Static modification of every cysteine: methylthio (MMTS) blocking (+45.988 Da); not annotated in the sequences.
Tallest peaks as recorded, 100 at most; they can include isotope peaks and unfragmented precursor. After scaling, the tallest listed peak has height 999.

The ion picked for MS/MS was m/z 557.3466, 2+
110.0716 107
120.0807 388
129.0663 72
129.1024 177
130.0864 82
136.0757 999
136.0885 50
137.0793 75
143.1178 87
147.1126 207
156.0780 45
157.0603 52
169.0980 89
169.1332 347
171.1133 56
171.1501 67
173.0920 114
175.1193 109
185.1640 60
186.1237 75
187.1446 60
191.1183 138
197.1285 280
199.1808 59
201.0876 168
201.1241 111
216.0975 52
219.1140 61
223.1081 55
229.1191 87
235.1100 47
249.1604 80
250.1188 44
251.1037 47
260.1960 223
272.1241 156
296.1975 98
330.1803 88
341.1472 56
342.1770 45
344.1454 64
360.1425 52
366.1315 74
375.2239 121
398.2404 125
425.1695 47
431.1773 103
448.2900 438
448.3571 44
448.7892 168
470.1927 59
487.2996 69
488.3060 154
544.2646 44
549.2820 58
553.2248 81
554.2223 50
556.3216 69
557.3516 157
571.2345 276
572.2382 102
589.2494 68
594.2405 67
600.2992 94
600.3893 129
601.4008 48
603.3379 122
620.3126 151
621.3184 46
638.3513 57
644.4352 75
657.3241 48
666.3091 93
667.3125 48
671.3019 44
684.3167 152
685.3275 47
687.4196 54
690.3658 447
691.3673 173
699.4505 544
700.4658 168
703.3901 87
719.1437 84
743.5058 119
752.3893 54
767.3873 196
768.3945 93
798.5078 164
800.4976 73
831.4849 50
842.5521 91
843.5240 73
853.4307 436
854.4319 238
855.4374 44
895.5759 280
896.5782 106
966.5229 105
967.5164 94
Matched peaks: imm(F) = 120.0807; y1 = 175.1193; a2 = 191.1183; b2 = 219.1140; internal PVV = 296.1975; y8++ = 448.2900; y8++ isotope = 448.7892; y4 = 487.2996; y5 = 600.3893; y6 = 699.4505; y8 = 895.5759; y8 isotope = 896.5782
Best candidate: FAPVVLQALR
ID confidence: 99%
Formula: C53H88N14O12
Mass error: +7.2 ppm
Intensity explained: 20%
Bonds covered: 5 of 9
Stretches of unproven order: F1-A2, P3-V4, Q7-L9

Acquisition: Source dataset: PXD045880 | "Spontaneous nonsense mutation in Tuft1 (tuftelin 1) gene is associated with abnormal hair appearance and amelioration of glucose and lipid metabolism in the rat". The biological material was derived from Rattus norvegicus. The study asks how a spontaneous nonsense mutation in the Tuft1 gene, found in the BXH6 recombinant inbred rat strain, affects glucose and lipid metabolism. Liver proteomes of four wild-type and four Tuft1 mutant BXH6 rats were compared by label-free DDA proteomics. Sample conditions: strain: BXH6 recombinant inbred; material: liver; genotype: Tuft1 nonsense mutant. Proteins were proteolysed with trypsin. Measured on Orbitrap Exploris 480 (HCD).